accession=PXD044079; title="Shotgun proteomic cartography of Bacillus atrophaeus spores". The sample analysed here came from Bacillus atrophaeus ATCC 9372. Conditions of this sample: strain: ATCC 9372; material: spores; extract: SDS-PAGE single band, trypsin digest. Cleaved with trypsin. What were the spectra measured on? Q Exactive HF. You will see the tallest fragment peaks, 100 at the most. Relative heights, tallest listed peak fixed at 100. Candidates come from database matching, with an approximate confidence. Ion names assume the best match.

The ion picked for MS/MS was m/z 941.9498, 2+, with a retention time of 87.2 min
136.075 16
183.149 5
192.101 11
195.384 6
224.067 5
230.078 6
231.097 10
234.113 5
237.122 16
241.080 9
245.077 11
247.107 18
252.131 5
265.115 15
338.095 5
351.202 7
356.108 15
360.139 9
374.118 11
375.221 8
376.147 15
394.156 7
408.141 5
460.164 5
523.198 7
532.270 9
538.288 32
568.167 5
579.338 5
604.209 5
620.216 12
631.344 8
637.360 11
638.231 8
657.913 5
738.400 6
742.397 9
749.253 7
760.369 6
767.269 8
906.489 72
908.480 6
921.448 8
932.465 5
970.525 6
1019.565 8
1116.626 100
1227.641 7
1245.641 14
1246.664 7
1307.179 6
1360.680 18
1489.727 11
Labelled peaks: 375.221 [y3], 538.288 [y4], 637.360 [y5], 738.400 [y6], 906.489 [y8], 1019.565 [y9], 1116.626 [y10], 1245.641 [y11], 1360.680 [y12], 1489.727 [y13], 265.115 [b2], 394.156 [b3], 523.198 [b4], 638.231 [b5], 767.269 [b6], 1227.641 [y11-H2O], 247.107 [b2-H2O], 376.147 [b3-H2O], 620.216 [b5-H2O], 749.253 [b6-H2O], 237.122 [a2], 231.097 [int. TE], 245.077 [int. ED], 356.108 [int. EED-H2O], 360.139 [int. TEE], 374.118 [int. EED], 532.270 [int. PATVY], 631.344 [int. PATVYV], 136.075 [imm Y]
Best match: YTEEDEPLPATVYVEK, 0.99
Modifications: none
Monoisotopic mass: 1881.8884 Da
Precursor mass error: -1.8 ppm
Matched intensity: 77%
Precursor neutral mass: 1881.885 Da